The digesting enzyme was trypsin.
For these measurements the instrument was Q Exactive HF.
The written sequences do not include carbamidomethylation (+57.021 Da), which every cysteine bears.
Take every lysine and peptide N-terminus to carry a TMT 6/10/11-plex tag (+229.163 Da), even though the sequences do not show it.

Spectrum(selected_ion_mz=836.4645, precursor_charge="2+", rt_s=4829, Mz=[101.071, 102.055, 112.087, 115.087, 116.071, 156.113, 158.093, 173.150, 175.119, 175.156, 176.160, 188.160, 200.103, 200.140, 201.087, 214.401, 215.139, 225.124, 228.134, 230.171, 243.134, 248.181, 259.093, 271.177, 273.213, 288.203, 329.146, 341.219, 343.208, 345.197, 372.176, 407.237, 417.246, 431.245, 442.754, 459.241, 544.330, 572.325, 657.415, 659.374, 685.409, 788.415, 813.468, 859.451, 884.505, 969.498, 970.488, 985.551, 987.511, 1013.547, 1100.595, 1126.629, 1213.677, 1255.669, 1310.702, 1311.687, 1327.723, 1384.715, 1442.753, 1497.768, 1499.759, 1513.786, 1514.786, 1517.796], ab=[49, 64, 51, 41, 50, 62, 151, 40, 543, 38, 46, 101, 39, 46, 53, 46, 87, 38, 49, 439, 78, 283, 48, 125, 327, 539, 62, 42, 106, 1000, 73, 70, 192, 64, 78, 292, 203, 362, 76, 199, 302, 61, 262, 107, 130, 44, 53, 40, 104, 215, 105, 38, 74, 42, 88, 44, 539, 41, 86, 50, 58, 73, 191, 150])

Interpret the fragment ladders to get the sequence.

The uncharged mass of the precursor at m/z 836.4645 (2+) is 1670.914 Da.

y fragments, read from the C-terminus, starting with one water and one proton (19.018):
y1 175.119: +156.101 = R
y2 288.203: +113.084 = L/I
y3 417.246: +129.043 = E
y5 659.374: +242.128 = a gap that may be E + L/I (this step gives no order)
y6 788.415: +129.041 = E
y7 859.451: +71.036 = A
y8 987.511: +128.060 = Q
y9 1100.595: +113.084 = L/I
y10 1213.677: +113.082 = L/I
y11 1327.723: +114.046 = N
From the final y ion to the full peptide (MH+): 344.20 = tentatively D, after taking off the terminal +229.16

The b ladder begins at 1.007 (a proton) and is read from the N-terminus:
b1 345.197: +344.190 = tentatively D, after taking off the terminal +229.16
b2 459.241: +114.044 = N
b3 572.325: +113.084 = L/I
b4 685.409: +113.084 = L/I
b5 813.468: +128.059 = Q
b6 884.505: +71.037 = A
b7 1013.547: +129.042 = E
b8 1126.629: +113.082 = L/I
b9 1255.669: +129.040 = E
b10 1384.715: +129.046 = E
From the last b ion up to MH+ less water: 269.20 = a gap that may be L/I + R (this step gives no order)

Putting the steps together: [344.190 Da]NLLQAELEELR. This is not a full sequence. Each L may be isoleucine.

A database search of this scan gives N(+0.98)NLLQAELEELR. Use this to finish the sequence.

(+229.16)-N(+0.98) weighs 344.190, for the gap of 344.190.
The whole peptide comes to 1670.904 Da, against 1670.914 measured.

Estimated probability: 99%
Fragment ions: immonium Q 101.071; immonium E 102.055; immonium R-NH3 112.087; y1-NH3 158.093; y1 175.119; internal QA 200.103; internal NL-CO 200.140; internal AE 201.087; internal EL-CO 215.139; internal EL-H2O 225.124; internal NL 228.134; cleaved tag 230.171; internal EL 243.134; internal EE 259.093; y2-NH3 271.177; y2 288.203; internal QAE 329.146; internal NLL 341.219; b1 345.197; internal ELE 372.176; y3 417.246; a2 431.245; b2 459.241; a3 544.330; b3 572.325; a4 657.415; y5 659.374; b4 685.409; y6 788.415; b5 813.468; y7 859.451; b6 884.505; y8-H2O 969.498; y8-NH3 970.488; a7 985.551; y8 987.511; b7 1013.547; y9 1100.595; b8 1126.629; y10 1213.677; b9 1255.669; y11-NH3 1310.702; y11 1327.723; b10 1384.715